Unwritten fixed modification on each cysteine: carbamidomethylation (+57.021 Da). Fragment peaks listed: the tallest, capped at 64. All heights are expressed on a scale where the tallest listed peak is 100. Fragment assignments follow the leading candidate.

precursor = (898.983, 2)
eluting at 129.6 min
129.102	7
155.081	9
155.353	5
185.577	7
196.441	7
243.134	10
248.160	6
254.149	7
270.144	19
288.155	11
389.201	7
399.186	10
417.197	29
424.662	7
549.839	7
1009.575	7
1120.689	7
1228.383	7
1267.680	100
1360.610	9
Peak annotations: y(11) at 1267.680; b(3) at 288.155; b(4) at 417.197; b(3)-H2O at 270.144; b(4)-H2O at 399.186; a(4) at 389.201; int. LE at 243.134
Peptide call: SSLEIPEINAMIINPR, 0.60
Observed mass: 1795.951 Da

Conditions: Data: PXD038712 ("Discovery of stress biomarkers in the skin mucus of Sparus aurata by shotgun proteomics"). In terms of species, the sample is from Sparus aurata. Conditions of this sample: material: skin mucus; treatment: hypoxia. Peptides were produced with trypsin as the protease. The peptides were measured on Q Exactive.